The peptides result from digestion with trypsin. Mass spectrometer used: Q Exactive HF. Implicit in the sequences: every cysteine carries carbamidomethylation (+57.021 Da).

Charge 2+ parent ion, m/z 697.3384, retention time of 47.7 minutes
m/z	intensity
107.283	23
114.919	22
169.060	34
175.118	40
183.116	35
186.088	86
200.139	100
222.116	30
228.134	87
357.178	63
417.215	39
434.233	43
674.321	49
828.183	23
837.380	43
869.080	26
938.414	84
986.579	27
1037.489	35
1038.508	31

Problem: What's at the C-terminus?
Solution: Arginine, i.e. R.

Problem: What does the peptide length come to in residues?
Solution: Its length is 13 residues.

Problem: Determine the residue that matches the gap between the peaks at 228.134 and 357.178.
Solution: Gap 129.044: glutamate (E), residue mass 129.043.

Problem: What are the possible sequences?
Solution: NLEVTYAGEGQGR (0.99)

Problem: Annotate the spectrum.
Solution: 175.12 = y1+; 186.09 = internal GQ; 200.14 = a2+; 228.13 = b2+; 357.18 = b3+; 417.22 = y4+; 674.32 = y7+; 837.38 = y8+; 938.41 = y9+; 1037.49 = y10+

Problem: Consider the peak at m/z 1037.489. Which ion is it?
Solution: The ion y10+ accounts for m/z 1037.489: the last 10 residues (VTYAGEGQGR), charge 1+.

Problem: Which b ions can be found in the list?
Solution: b2 and b3.